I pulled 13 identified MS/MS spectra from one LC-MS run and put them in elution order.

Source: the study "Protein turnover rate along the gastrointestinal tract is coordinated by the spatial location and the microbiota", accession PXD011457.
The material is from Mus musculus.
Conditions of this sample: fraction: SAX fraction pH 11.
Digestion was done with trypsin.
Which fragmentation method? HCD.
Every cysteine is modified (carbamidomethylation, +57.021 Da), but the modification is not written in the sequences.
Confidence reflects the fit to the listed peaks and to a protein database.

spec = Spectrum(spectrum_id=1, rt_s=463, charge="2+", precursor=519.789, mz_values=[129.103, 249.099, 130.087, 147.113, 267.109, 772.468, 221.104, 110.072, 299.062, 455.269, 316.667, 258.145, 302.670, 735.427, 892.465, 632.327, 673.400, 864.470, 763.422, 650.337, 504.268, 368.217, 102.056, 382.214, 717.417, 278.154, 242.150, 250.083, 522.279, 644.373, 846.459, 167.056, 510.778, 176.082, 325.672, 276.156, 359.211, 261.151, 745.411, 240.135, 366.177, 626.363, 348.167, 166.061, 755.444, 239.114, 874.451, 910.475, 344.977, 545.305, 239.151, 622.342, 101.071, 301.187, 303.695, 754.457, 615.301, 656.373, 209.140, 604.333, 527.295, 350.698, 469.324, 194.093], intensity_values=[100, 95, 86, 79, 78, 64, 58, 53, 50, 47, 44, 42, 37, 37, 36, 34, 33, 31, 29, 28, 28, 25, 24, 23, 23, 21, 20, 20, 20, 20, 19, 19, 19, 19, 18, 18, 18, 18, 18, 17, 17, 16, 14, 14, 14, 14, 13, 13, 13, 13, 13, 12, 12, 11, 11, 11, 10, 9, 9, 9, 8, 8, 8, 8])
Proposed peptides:
1. EHVRQLEK (confidence 0.99)
PTMs: none
Matched intensity: 70%
Source protein: 26S proteasome non-ATPase regulatory subunit 3 (Psmd3, P14685)
Location: 73-80
Assignments: {"101.071": "imm(Q)", "102.056": "a1", "110.072": "imm(H)", "129.103": "y1-H2O", "130.087": "y1-NH3", "147.113": "y1", "239.114": "a2", "242.150": "internal QL", "249.099": "b2-H2O", "258.145": "y2-H2O", "267.109": "b2", "276.156": "y2", "316.667": "b5-H2O++", "325.672": "b5++", "348.167": "b3-H2O", "366.177": "b3", "382.214": "b6++", "455.269": "y7++", "504.268": "b4-H2O", "510.778": "p-H2O++", "522.279": "b4", "527.295": "internal RQLE", "622.342": "a5", "632.327": "b5-H2O", "650.337": "b5", "656.373": "y5-NH3", "673.400": "y5", "735.427": "a6", "745.411": "b6-H2O", "754.457": "y6-H2O", "755.444": "y6-NH3", "763.422": "b6", "772.468": "y6", "864.470": "a7", "874.451": "b7-H2O", "892.465": "b7"}

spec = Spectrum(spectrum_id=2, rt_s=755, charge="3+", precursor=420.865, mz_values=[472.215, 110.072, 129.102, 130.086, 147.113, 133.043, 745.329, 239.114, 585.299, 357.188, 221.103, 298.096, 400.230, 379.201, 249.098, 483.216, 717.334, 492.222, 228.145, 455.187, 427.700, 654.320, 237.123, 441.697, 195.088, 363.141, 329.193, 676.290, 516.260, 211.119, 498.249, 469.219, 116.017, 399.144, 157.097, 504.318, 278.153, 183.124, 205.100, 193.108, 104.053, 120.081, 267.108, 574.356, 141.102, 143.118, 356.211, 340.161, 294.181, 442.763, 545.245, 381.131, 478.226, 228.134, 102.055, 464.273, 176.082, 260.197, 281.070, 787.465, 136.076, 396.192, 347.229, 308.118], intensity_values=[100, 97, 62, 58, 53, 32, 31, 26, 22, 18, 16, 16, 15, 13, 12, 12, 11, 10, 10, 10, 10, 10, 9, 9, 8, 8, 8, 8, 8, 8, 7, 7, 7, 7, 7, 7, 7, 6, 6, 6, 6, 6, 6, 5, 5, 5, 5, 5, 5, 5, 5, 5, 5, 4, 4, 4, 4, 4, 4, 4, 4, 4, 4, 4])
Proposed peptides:
1. RAEDLCHTMK (confidence 0.99)
PTMs: only the fixed ones
Matched intensity: 76%
Source protein: Leucine zipper protein 1 (Luzp1, Q8R4U7)
Location: 84-93
Assignments: {"102.055": "imm(E)", "104.053": "imm(M)", "110.072": "imm(H)", "129.102": "y1-H2O", "130.086": "y1-NH3", "133.043": "imm(C(cam))", "147.113": "y1", "211.119": "b2-NH3", "221.103": "internal HT-H2O", "228.145": "b2", "239.114": "internal HT", "278.153": "y2", "298.096": "internal CH", "329.193": "a3", "340.161": "b3-NH3", "357.188": "b3", "379.201": "y3", "381.131": "internal CHT-H2O", "399.144": "internal CHT", "441.697": "b7++", "455.187": "b4-NH3", "472.215": "b4", "483.216": "b8-H2O++", "492.222": "b8++", "498.249": "y4-H2O", "516.260": "y4", "585.299": "b5", "676.290": "y5", "717.334": "a6", "745.329": "b6"}

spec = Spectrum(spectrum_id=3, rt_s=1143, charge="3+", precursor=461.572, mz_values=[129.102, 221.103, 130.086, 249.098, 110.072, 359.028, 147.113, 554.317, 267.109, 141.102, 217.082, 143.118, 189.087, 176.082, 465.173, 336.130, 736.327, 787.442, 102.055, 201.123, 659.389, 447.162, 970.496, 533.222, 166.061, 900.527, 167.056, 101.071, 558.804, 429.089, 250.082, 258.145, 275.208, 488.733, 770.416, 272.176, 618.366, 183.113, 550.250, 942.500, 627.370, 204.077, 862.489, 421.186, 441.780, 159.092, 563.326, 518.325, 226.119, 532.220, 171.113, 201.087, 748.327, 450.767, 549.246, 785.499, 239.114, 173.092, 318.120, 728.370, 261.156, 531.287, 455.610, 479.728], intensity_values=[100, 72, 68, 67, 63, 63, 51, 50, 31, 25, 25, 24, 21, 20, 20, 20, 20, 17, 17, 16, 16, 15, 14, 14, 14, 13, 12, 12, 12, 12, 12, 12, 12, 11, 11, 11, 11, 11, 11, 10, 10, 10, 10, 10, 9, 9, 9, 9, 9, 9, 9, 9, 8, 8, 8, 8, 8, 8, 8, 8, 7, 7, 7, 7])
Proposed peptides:
1. EHSELQNRLEK (confidence 0.99)
PTMs: none
Matched intensity: 45%
Source protein: B-cell receptor-associated protein 29 (Bcap29, Q61334)
Location: 224-234
Assignments: {"101.071": "imm(Q)", "102.055": "a1", "110.072": "imm(H)", "129.102": "y1-H2O", "130.086": "y1-NH3", "147.113": "y1", "239.114": "a2", "249.098": "b2-H2O", "258.145": "y2-H2O", "267.109": "b2", "336.130": "b3-H2O", "450.767": "y7++", "465.173": "b4-H2O", "488.733": "b8-H2O++", "558.804": "y9++", "659.389": "y5", "770.416": "y6-NH3", "787.442": "y6", "900.527": "y7"}

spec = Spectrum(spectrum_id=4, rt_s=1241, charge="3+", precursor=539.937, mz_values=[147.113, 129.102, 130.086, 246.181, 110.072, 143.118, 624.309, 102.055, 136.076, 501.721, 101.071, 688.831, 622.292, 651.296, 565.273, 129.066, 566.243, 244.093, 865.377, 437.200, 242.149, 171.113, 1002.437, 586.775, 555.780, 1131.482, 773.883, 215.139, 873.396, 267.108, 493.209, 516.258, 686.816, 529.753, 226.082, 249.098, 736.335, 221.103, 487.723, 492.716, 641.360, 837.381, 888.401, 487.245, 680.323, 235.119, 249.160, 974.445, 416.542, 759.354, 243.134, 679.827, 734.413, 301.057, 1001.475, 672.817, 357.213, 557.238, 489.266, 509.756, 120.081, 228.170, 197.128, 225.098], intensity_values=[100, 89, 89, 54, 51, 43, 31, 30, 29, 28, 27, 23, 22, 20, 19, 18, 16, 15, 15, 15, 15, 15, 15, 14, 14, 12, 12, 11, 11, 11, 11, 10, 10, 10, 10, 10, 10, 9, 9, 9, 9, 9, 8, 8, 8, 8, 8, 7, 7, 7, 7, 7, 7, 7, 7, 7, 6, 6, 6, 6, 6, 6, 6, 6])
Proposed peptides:
1. AGLEHSRSYQNEVK (confidence 0.99)
PTMs: none
Matched intensity: 72%
Source protein: Nesprin-2 (Syne2, Q6ZWQ0)
Location: 4617-4630
Assignments: {"101.071": "a2", "102.055": "imm(E)", "110.072": "imm(H)", "129.066": "b2", "129.102": "y1-H2O", "130.086": "y1-NH3", "136.076": "imm(Y)", "143.118": "internal GL-CO", "147.113": "y1", "171.113": "internal GL", "215.139": "internal LE-CO", "225.098": "internal HS", "226.082": "internal NE-H2O", "228.170": "y2-H2O", "242.149": "b3", "243.134": "internal LE", "244.093": "internal NE", "246.181": "y2", "249.098": "internal EH-H2O", "267.108": "internal EH", "357.213": "y3-H2O", "489.266": "y4", "516.258": "y13+++", "555.780": "y9++", "565.273": "b10++", "622.292": "b11++", "624.309": "y10++", "679.827": "y11-H2O++", "680.323": "y11-NH3++", "686.816": "b12++", "688.831": "y11++", "773.883": "y13++", "1001.475": "b9"}

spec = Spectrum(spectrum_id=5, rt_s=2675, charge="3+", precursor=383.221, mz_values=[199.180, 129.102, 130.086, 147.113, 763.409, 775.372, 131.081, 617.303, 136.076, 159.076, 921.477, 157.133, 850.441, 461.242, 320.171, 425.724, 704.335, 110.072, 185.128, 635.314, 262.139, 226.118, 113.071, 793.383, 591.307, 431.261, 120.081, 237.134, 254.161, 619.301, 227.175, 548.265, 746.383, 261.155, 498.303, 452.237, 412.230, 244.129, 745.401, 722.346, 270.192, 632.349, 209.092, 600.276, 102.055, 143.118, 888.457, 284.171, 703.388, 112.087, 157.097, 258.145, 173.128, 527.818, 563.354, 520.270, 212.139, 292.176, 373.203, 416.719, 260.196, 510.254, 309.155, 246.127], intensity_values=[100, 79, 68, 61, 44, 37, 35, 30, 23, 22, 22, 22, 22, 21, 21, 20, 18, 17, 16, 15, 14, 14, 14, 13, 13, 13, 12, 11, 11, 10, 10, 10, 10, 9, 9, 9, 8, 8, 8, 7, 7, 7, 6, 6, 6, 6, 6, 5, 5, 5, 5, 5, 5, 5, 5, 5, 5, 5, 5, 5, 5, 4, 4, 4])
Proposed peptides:
1. LIASPRFTDK (confidence 0.99)
PTMs: none
Matched intensity: 65%
Source protein: AP-1 complex subunit gamma-like 2 (Ap1g2, O88512)
Location: 74-83
Assignments: {"112.087": "imm(R-NH3)", "120.081": "imm(F)", "129.102": "y1-H2O", "130.086": "y1-NH3", "131.081": "internal AS-CO", "147.113": "y1", "157.133": "internal IA-CO", "159.076": "internal AS", "185.128": "internal IA", "199.180": "a2", "227.175": "b2", "244.129": "y2-H2O", "254.161": "internal PR", "262.139": "y2", "373.203": "y6-H2O++", "412.230": "internal ASPR", "416.719": "y7-H2O++", "425.724": "y7++", "452.237": "y8-H2O++", "461.242": "y8++", "510.254": "y4", "617.303": "internal PRFTD", "745.401": "y6-H2O", "746.383": "y6-NH3", "763.409": "y6", "850.441": "y7", "921.477": "y8"}

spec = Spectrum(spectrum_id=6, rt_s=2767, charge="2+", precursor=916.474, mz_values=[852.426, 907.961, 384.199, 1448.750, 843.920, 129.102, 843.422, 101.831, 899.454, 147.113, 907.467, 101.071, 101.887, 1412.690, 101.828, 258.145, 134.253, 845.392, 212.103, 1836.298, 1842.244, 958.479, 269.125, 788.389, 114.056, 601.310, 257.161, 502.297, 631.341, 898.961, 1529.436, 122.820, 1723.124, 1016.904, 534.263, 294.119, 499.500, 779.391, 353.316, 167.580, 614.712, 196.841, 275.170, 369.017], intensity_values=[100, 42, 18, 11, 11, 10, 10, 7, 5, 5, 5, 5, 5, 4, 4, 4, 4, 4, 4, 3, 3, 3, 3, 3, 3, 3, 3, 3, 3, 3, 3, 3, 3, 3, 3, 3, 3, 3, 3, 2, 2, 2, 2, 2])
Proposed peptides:
1. (ac)-ANRGPSYGLSREVQQK (confidence 0.99)
PTMs: acetylation on the N-terminus
Matched intensity: 47%
Source protein: Transgelin-2 (Tagln2, Q9WVA4)
Location: 2-17
Assignments: {"101.071": "imm(Q)", "114.056": "b1", "129.102": "y1-H2O", "147.113": "y1", "257.161": "y2-H2O", "258.145": "y2-NH3", "275.170": "y2", "384.199": "b3", "502.297": "y4", "601.310": "b11++", "631.341": "y5", "779.391": "b14++", "843.422": "b15++", "843.920": "b15++ 13C", "845.392": "b8", "907.467": "p-H2O++", "907.961": "p-NH3++", "958.479": "b9", "1412.690": "b13-NH3", "1448.750": "y13"}

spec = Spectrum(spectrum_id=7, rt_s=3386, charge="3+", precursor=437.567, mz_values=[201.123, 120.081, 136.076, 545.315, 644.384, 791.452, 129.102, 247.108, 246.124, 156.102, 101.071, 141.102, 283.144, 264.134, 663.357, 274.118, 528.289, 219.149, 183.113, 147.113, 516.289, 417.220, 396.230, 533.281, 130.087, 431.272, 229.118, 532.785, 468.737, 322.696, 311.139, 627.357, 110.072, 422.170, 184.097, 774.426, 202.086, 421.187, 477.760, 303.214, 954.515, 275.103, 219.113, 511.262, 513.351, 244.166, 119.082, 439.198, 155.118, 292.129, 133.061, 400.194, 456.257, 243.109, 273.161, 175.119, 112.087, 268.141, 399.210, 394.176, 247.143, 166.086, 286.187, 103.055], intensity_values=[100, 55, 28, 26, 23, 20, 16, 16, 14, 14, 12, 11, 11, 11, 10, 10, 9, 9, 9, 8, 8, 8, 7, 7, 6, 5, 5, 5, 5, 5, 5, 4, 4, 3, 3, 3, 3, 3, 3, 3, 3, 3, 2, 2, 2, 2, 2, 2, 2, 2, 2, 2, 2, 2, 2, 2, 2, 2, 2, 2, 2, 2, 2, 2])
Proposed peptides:
1. DIQYFVNQRK (confidence 0.99)
PTMs: none
Matched intensity: 71%
Source protein: Proline-serine-threonine phosphatase-interacting protein 2 (Pstpip2, Q99M15)
Location: 264-273
Assignments: {"101.071": "imm(Q)", "112.087": "imm(R-NH3)", "120.081": "imm(F)", "129.102": "y1-H2O", "130.087": "y1-NH3", "136.076": "imm(Y)", "147.113": "y1", "201.123": "a2", "219.149": "internal FV-CO", "229.118": "b2", "243.109": "internal NQ", "247.143": "internal FV", "264.134": "internal QY-CO", "273.161": "y4++", "283.144": "internal YF-CO", "286.187": "y2-NH3", "292.129": "internal QY", "303.214": "y2", "311.139": "internal YF", "322.696": "y5++", "396.230": "y6++", "399.210": "internal NQR", "431.272": "y3", "439.198": "internal QYF", "477.760": "y7++", "528.289": "y4-NH3", "533.281": "y8-NH3++", "545.315": "y4", "627.357": "y5-NH3", "644.384": "y5", "774.426": "y6-NH3", "791.452": "y6", "954.515": "y7"}

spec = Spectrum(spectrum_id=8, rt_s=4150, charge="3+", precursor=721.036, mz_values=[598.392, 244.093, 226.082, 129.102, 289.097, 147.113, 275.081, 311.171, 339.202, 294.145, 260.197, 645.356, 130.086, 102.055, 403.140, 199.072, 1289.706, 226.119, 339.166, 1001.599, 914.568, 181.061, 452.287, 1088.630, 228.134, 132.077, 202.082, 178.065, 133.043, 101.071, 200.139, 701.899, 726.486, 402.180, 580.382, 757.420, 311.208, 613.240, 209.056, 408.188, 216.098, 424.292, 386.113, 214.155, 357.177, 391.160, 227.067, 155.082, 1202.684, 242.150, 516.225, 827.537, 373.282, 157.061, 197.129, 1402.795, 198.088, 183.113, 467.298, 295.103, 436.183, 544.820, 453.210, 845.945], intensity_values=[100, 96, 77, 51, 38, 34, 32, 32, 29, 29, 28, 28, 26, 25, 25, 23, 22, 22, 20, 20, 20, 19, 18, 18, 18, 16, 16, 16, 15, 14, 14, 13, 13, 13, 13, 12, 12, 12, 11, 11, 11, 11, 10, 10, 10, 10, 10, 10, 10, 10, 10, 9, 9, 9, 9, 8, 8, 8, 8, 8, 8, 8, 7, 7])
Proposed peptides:
1. ENINCQLSNSSSTKPGALLK (confidence 0.99)
PTMs: only the fixed ones
Matched intensity: 79%
Source protein: Tripartite motif-containing protein 14 (Trim14, Q8BVW3)
Location: 231-250
Assignments: {"101.071": "imm(Q)", "102.055": "a1", "129.102": "y1-H2O", "130.086": "y1-NH3", "133.043": "imm(C(cam))", "147.113": "y1", "155.082": "internal PG", "200.139": "internal NI-CO", "202.082": "internal SN", "214.155": "internal QL-CO", "216.098": "a2", "226.082": "b2-H2O", "226.119": "internal PGA", "227.067": "b2-NH3", "228.134": "internal NI", "242.150": "internal QL", "244.093": "b2", "260.197": "y2", "275.081": "internal NC", "289.097": "internal CQ", "339.166": "b3-H2O", "339.202": "internal PGAL", "357.177": "b3", "373.282": "y3", "402.180": "internal CQL", "403.140": "internal NCQ", "452.287": "internal PGALL", "453.210": "b4-H2O", "516.225": "internal INCQ", "544.820": "y11++", "598.392": "y6", "613.240": "b5-H2O", "645.356": "y13++", "701.899": "y14++", "726.486": "y7", "757.420": "y15-NH3++", "827.537": "y8", "845.945": "y16++", "914.568": "y9", "1001.599": "y10", "1088.630": "y11", "1202.684": "y12", "1289.706": "y13", "1402.795": "y14"}

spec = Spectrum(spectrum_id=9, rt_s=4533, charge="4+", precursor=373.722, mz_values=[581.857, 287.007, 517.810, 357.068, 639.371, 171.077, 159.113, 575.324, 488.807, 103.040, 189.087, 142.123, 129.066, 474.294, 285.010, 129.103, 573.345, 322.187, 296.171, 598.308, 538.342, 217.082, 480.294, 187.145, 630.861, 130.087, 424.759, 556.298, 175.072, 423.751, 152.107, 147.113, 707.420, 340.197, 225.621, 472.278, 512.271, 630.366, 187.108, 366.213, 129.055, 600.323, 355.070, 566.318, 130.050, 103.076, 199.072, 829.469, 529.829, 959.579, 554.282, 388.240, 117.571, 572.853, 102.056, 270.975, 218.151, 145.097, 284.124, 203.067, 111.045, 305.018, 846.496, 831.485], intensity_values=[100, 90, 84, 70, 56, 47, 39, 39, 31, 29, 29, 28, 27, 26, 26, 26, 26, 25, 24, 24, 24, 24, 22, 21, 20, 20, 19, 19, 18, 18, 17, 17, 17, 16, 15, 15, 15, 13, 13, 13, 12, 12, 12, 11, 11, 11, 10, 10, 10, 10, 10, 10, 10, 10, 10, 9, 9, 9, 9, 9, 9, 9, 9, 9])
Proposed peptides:
1. LTDSVLRSFRVAK (confidence 0.99)
PTMs: none
Matched intensity: 35%
Source protein: WD repeat-containing protein 82 (Wdr82, Q8BFQ4)
Location: 3-15
Assignments: {"129.103": "y1-H2O", "130.087": "y1-NH3", "147.113": "y1", "159.113": "y3++", "187.145": "a2", "218.151": "y2", "388.240": "y10+++", "423.751": "y7-NH3++", "480.294": "y8-NH3++", "488.807": "y8++", "529.829": "y9-NH3++", "538.342": "y9++", "572.853": "y10-H2O++", "573.345": "y10-NH3++", "581.857": "y10++", "630.366": "y11-H2O++", "630.861": "y11-NH3++", "639.371": "y11++", "707.420": "y6", "846.496": "y7-NH3", "959.579": "y8-NH3"}

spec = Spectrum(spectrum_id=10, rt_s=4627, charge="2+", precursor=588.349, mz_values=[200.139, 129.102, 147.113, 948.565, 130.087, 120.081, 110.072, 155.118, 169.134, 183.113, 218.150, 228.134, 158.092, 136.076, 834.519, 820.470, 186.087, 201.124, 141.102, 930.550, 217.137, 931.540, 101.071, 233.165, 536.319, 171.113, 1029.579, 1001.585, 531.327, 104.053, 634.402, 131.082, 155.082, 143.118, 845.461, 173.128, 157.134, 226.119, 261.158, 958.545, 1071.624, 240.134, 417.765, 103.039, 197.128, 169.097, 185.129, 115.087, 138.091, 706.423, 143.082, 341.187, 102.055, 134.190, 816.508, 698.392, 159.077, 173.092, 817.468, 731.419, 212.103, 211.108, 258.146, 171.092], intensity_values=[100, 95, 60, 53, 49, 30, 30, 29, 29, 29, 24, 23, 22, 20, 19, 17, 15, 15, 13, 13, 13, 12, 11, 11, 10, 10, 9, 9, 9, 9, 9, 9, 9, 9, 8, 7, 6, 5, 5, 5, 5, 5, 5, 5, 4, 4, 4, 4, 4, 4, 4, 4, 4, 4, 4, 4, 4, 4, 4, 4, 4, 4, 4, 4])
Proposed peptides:
1. NLNSLRFLAK (confidence 0.99)
PTMs: none
Matched intensity: 62%
Source protein: Glutamyl-tRNA(Gln) amidotransferase subunit B, mitochondrial (Gatb, Q99JT1)
Location: 281-290
Assignments: {"120.081": "imm(F)", "129.102": "y1-H2O", "130.087": "y1-NH3", "147.113": "y1", "157.134": "internal LA-CO", "185.129": "internal LA", "200.139": "a2", "201.124": "y2-NH3", "211.108": "b2-NH3", "218.150": "y2", "228.134": "b2", "233.165": "internal FL-CO", "261.158": "internal FL", "341.187": "b6-NH3++", "417.765": "y7++", "531.327": "y9++", "634.402": "y5", "698.392": "b6", "816.508": "y7-H2O", "817.468": "a7", "834.519": "y7", "845.461": "b7", "930.550": "y8-H2O", "931.540": "y8-NH3", "948.565": "y8", "958.545": "b8", "1001.585": "a9", "1029.579": "b9"}

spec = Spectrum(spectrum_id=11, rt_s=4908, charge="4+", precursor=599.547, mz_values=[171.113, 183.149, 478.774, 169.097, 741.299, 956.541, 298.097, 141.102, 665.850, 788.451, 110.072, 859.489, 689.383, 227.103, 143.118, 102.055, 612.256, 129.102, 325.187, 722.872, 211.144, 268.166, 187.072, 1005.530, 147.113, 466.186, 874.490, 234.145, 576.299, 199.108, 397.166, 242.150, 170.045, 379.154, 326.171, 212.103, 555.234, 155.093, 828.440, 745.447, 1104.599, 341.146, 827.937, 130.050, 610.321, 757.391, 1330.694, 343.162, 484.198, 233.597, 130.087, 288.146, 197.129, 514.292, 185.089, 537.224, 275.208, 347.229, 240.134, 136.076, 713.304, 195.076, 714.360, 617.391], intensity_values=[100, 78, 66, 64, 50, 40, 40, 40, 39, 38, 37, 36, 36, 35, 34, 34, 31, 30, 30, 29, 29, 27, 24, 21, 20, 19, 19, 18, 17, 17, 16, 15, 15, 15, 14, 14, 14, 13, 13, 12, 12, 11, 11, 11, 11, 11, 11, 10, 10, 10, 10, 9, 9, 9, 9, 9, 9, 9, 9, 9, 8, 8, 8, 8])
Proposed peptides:
1. HCVSAGEPINPEVMEQWRKK (confidence 0.99)
PTMs: only the fixed ones
Matched intensity: 41%
Source protein: Acyl-coenzyme A synthetase ACSM3, mitochondrial (Acsm3, Q3UNX5)
Location: 342-361
Assignments: {"102.055": "imm(E)", "110.072": "imm(H)", "129.102": "y1-H2O", "130.087": "y1-NH3", "147.113": "y1", "233.597": "b4-H2O++", "275.208": "y2", "298.097": "b2", "325.187": "internal PIN", "326.171": "internal PEV", "341.146": "internal NPE", "379.154": "b3-H2O", "397.166": "b3", "466.186": "b4-H2O", "484.198": "b4", "537.224": "b5-H2O", "555.234": "b5", "612.256": "b6", "617.391": "y4", "665.850": "y10++", "713.304": "a7", "714.360": "y11-NH3++", "722.872": "y11++", "741.299": "b7", "745.447": "y5", "827.937": "y13++", "828.440": "y13++ 13C", "874.490": "y6", "1005.530": "y7", "1104.599": "y8", "1330.694": "y10"}

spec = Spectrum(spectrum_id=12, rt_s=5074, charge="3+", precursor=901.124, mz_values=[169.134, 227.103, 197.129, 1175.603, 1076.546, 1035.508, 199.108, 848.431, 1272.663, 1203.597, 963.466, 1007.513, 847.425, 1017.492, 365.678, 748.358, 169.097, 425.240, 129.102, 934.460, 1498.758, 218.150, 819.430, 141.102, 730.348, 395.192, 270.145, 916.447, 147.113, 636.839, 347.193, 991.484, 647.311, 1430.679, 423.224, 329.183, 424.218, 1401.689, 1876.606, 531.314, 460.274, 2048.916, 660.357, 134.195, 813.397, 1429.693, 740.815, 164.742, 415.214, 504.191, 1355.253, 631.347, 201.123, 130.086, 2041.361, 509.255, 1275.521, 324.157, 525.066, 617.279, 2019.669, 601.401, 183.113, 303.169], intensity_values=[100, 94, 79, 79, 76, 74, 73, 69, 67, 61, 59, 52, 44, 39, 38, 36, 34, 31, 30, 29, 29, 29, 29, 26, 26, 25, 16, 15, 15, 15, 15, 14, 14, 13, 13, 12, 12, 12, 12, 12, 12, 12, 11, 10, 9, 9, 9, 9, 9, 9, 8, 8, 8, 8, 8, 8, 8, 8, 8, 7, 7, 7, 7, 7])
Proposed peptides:
1. RSSTSQTVSTPAPEPVIDSTEAIEAK (confidence 0.99)
PTMs: none
Matched intensity: 90%
Source protein: Nucleoprotein TPR (Tpr, F6ZDS4)
Location: 718-743
Assignments: {"129.102": "y1-H2O", "130.086": "y1-NH3", "141.102": "internal PA-CO", "147.113": "y1", "169.097": "internal PA", "169.134": "internal PV-CO", "197.129": "internal PV", "199.108": "internal TP", "201.123": "y2-NH3", "218.150": "y2", "227.103": "internal PE", "270.145": "internal TPA", "324.157": "b6++", "329.183": "y3-H2O", "347.193": "y3", "365.678": "b7-H2O++", "395.192": "internal PAPE", "415.214": "b8-H2O++", "423.224": "internal PEPV", "424.218": "b8++", "425.240": "internal PVID", "460.274": "y4", "509.255": "b10-H2O++", "531.314": "y5", "636.839": "y12++", "647.311": "b6", "660.357": "y6", "730.348": "b7-H2O", "748.358": "b7", "819.430": "a8", "847.425": "b8", "848.431": "y8", "916.447": "b9-H2O", "934.460": "b9", "963.466": "y9", "1007.513": "a10", "1017.492": "b10-H2O", "1035.508": "b10", "1076.546": "y10", "1175.603": "a12", "1203.597": "b12", "1272.663": "y12", "1401.689": "a14", "1429.693": "b14", "1498.758": "y14"}

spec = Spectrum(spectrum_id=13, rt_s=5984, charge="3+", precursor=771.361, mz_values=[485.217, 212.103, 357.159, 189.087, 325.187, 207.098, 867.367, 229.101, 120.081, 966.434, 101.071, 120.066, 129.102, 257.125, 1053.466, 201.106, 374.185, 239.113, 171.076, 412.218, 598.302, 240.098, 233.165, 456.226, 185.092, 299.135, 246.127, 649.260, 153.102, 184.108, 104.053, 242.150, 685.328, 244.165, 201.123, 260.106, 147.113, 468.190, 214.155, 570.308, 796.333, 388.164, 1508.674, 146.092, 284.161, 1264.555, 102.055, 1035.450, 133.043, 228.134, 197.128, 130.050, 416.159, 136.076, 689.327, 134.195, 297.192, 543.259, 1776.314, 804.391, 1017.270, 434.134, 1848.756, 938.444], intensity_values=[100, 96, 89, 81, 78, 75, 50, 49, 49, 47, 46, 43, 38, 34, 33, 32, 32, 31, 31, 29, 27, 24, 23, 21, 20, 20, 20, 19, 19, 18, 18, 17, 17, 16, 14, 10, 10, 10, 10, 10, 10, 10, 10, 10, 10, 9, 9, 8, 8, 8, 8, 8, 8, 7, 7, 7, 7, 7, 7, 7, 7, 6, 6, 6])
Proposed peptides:
1. KSTGCDFAVSPNLMPMQQIST (confidence 0.99)
PTMs: only the fixed ones
Matched intensity: 58%
Source protein: Succinyl-CoA:3-ketoacid coenzyme A transferase 1, mitochondrial (Oxct1, Q9D0K2)
Location: 500-520
Assignments: {"101.071": "imm(Q)", "102.055": "y1-H2O", "104.053": "imm(M)", "120.066": "y1", "120.081": "imm(F)", "133.043": "imm(C(cam))", "189.087": "y2-H2O", "207.098": "y2", "284.161": "internal VSP", "299.135": "internal SPN", "325.187": "internal PNL", "357.159": "internal PMQ", "388.164": "internal MQQ", "412.218": "internal SPNL", "434.134": "internal TGCD", "456.226": "internal PNLM", "485.217": "internal PMQQ", "598.302": "internal PMQQI", "649.260": "b6", "689.327": "b13++", "796.333": "b7", "804.391": "y7", "867.367": "b8", "938.444": "a9", "966.434": "b9", "1035.450": "b10-H2O", "1053.466": "b10", "1264.555": "b12", "1508.674": "b14"}